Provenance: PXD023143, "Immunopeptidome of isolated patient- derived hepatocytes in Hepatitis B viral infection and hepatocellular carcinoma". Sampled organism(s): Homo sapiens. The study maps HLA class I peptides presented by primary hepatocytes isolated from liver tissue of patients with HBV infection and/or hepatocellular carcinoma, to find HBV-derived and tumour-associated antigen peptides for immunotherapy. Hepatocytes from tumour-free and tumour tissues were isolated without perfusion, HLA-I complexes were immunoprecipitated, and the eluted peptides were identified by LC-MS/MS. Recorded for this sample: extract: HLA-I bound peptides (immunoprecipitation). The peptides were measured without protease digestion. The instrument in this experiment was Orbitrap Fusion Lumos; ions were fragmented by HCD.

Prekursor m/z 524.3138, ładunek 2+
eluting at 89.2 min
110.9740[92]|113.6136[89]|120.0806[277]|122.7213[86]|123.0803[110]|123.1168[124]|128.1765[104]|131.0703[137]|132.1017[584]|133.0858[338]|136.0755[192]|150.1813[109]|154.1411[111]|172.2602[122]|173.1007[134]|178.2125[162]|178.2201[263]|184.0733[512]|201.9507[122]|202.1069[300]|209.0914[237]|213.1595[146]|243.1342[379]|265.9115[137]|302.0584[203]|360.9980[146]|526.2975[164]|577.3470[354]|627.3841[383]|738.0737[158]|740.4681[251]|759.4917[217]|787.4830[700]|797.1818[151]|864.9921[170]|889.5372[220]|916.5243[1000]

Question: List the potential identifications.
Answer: (-17.03)-QPVLRPLEL (very strong, 99%)

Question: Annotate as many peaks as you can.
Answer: {"b8": 916.5243, "b7": 787.4830, "y1": 132.1017, "y5": 627.3841, "y2-H2O": 243.1342, "b5": 577.3470, "y6": 740.4681, "b2": 209.0914, "a7": 759.4917, "internal VL": 213.1595}

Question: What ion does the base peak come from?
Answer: The ion observed at m/z 916.5243 is b8. It represents the first 8 residues (QPVLRPLE), charge 1+.